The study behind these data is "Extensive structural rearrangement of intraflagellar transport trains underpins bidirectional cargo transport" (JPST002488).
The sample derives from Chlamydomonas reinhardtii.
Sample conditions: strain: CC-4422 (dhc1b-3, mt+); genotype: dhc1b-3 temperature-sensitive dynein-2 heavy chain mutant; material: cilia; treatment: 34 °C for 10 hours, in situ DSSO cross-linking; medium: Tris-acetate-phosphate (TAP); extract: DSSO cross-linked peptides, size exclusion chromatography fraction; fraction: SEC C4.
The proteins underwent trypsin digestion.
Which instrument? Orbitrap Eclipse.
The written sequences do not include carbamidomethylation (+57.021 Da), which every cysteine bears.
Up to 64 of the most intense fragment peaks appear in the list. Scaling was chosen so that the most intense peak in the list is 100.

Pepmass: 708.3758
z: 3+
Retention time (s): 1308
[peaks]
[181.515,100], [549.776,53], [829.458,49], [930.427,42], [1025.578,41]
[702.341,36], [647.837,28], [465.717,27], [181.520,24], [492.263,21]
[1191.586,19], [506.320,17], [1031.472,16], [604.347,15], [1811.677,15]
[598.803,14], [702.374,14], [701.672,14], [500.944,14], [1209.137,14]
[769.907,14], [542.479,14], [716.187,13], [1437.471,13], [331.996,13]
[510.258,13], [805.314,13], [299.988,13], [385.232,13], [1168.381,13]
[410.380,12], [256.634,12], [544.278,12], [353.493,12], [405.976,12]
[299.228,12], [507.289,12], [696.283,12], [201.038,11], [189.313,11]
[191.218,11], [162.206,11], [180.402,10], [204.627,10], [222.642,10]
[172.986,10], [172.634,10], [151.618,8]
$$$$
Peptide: IVRHPGHADDPVPQGPFGVK
Posterior probability: 0.90
Intensity explained: 26%
Bond coverage: 5 of 19
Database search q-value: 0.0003
Source protein: EFHB C-terminal EF-hand domain-containing protein (CHLRE_18g749947v5, A0A2K3CNK8)
Location: 50-69
Organism: Chlamydomonas reinhardtii
Precursor neutral mass: 2122.106 Da
Residues whose order the peaks leave open: I1-H4, P5-D9, P11-V12, P13-Q14, G15-K20
Peak identities: y6 = 604.35, y8 = 829.46, y10 = 1025.58, b4 = 506.32, b9^2+ = 492.26, b10^2+ = 549.78, b12^2+ = 647.84, p-18^3+ = 702.37